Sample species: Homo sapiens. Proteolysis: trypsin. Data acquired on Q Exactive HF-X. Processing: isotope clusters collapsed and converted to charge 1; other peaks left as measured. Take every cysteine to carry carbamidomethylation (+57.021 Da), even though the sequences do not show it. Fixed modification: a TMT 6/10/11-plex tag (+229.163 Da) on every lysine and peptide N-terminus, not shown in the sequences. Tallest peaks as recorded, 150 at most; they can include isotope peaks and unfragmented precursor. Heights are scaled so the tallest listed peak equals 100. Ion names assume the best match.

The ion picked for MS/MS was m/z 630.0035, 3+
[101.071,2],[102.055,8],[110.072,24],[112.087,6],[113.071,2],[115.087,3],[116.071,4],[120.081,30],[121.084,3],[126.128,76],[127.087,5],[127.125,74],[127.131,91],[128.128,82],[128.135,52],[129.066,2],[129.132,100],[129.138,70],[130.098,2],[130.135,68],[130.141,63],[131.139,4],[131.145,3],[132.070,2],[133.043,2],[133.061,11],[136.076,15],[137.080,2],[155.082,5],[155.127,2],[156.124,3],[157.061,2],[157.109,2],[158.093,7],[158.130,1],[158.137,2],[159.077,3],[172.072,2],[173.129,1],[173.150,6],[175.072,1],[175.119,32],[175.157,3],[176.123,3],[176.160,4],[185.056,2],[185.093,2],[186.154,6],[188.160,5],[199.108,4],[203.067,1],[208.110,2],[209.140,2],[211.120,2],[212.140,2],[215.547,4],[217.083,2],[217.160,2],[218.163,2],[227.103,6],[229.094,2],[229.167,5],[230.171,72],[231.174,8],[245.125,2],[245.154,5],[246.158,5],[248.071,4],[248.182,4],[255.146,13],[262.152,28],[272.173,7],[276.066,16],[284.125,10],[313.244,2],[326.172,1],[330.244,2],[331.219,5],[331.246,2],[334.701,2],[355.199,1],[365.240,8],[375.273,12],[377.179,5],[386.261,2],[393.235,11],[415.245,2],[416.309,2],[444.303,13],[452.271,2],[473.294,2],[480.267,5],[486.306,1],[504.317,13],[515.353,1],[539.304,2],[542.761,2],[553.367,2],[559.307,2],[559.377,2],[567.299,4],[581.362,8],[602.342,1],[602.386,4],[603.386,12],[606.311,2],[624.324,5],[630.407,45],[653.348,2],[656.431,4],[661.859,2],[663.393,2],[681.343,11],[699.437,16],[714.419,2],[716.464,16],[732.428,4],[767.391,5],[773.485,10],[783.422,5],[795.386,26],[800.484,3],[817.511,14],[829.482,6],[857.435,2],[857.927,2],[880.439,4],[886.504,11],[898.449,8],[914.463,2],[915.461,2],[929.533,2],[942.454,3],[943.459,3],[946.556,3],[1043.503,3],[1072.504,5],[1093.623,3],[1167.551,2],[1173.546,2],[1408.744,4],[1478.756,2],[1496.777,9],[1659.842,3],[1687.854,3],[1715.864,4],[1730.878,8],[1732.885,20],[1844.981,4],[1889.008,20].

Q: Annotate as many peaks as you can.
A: tag reporter 129.132; tag reporter 127.131; tag reporter 128.128; tag reporter 126.128; tag reporter 127.125; whole tag 230.171; tag reporter 129.138; tag reporter 130.135; tag reporter 130.141; tag reporter 128.135; y1 175.119; F immonium 120.081; b6 795.386; y4-NH3 699.437; y4 716.464; Y immonium 136.076; y5 817.511; b1 393.235; b5 681.343; whole tag M+1 231.174; a1 365.240; E immonium 102.055; y1-NH3 158.093; R-NH3 immonium 112.087; b4 624.324; a6 767.391; b2 480.267; tag reporter 131.139; b3 567.299; y3-NH3 602.386; y11 1408.744; y6 946.556; tag reporter 131.145; y7 1093.623; y5-NH3 800.484; b7 M+1 943.459; y1 M+1 176.123; F immonium M+1 121.084; b7 942.454; b4-H2O 606.311; a7 M+1 915.461; int GGN 229.094; a3 539.304; a2 452.271; a7 914.463; a5 653.348; y1-H2O 157.109; y6-NH3 929.533; y12-NH3 1478.756; Y immonium M+1 137.080; y2-NH3 515.353

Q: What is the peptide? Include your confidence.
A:
1. YSSGGNFETPSKR 99%

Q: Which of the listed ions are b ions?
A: b1, b2, b3, b4, b5, b6 and b7.

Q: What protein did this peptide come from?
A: Occludin (OCLN, Q16625), residues 368 to 380.